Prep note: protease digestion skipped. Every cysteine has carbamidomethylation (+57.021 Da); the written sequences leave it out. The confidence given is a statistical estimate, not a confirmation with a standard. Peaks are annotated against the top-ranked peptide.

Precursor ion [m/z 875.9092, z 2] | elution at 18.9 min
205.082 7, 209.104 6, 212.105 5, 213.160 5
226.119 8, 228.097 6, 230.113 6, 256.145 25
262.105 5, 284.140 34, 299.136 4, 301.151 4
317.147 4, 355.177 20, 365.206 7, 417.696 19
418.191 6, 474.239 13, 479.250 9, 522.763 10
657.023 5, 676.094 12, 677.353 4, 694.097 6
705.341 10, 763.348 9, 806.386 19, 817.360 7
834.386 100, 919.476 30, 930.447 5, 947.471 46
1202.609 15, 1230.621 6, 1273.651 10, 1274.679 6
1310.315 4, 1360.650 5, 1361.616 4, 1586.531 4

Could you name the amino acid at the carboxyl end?
D (aspartate).

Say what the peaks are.
205.082: y2 | 262.105: y3 | 209.104: b2 | 365.206: b3 | 479.250: b4 | 705.341: b6 | 834.386: b7 | 947.471: b8 | 474.239: b8²⁺ | 522.763: b9²⁺ | 1230.621: b10 | 763.348: y14-NH3²⁺ | 817.360: b7-NH3 | 930.447: b8-NH3 | 677.353: a6 | 806.386: a7 | 919.476: a8 | 1202.609: a10 | 212.105: internal NP | 230.113: internal TGA | 256.145: internal PW-CO | 284.140: internal PW | 317.147: internal ASTG | 355.177: internal PWA

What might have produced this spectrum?
AHRNPEEIPWASTGAD, 99%